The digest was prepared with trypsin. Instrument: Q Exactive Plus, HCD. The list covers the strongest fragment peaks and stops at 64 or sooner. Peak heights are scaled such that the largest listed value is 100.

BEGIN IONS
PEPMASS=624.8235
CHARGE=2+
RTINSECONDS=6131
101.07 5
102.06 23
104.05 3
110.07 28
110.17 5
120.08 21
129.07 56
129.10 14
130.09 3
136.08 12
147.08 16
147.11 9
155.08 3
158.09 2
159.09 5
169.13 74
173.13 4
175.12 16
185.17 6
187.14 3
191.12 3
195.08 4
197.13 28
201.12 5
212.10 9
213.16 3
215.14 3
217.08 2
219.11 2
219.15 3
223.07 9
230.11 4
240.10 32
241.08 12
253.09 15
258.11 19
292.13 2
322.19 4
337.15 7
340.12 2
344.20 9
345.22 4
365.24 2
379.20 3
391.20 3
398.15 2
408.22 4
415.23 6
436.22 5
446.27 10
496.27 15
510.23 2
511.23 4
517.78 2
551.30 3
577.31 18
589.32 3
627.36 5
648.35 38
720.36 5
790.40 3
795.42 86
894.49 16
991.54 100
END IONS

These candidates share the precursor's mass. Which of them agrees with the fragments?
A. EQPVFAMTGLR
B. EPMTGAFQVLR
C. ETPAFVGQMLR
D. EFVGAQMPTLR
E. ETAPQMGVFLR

It's A: EQPVFAMTGLR. The counts of b and y ions that match are 10 for A, 1 for B, 1 for C, 1 for D and 1 for E.

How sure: 0.99
What each peak is:
991.54 y9
795.42 y7
169.13 int PV-CO
648.35 y6
240.10 b2-H2O
197.13 int PV
102.06 a1
120.08 imm F
258.11 b2
577.31 y5
175.12 y1
894.49 y8
496.27 y9(2+)
241.08 b2-NH3
446.27 y4
344.20 int PVF
337.15 b3-H2O
415.23 int PVFA
101.07 imm Q
436.22 b4-H2O
230.11 a2
345.22 y3
551.30 y10-H2O(2+)
104.05 imm M
191.12 int FA-CO
219.11 int FA
158.09 y1-NH3